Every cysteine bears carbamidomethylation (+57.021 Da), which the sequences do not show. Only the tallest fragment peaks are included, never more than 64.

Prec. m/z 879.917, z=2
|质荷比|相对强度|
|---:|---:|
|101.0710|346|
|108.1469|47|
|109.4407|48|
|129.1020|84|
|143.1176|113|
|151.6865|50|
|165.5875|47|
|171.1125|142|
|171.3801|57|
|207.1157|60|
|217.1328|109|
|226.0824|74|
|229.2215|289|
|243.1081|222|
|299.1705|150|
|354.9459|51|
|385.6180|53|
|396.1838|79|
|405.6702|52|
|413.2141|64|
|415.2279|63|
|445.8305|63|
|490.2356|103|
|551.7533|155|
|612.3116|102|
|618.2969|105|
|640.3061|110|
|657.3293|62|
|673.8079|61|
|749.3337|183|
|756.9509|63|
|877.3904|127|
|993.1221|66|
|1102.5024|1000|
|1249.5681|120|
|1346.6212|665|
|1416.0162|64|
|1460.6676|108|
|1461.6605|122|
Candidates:
* GLQNPFPQQMQNNSR [high]
Modifications: none
Molecular formula: C73H115N25O24S
Monoisotopic mass: 1757.8268 Da
Explained intensity: 74%
Cleavages seen: 9 of 14
From protein: Mitotic checkpoint serine/threonine-protein kinase BUB1 beta (BUB1B, O60566)
Protein positions: 257-271
Organism: Homo sapiens
Residues whose order the peaks leave open: G1-L2, P7-Q8, N12-R15
Assigned peaks: 101.0710 is imm(Q), 143.1176 is a2+, 171.1125 is b2+, 243.1081 is QN internal, 299.1705 is b3+, 396.1838 is b4-NH3+, 413.2141 is b4+, 490.2356 is y4+, 551.7533 is y9++, 618.2969 is y5+, 640.3061 is b6-NH3+, 657.3293 is b6+, 673.8079 is y11++, 749.3337 is y6+, 877.3904 is y7+, 1102.5024 is y9+, 1249.5681 is y10+, 1346.6212 is y11+, 1460.6676 is y12+, 1461.6605 is y12+ isotope

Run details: Sampled organism(s): Homo sapiens. Conditions of this sample: strain: HEK293T; material: cells, streptavidin pull-down of biotinylated proteins; treatment: biotin; dose: 500 µM biotin; time: 3 h biotin labelling; medium: DMEM with 10% fetal bovine serum. Protease for the digest: trypsin. Peptides were fragmented with HCD and the spectra were recorded on LTQ Orbitrap Velos.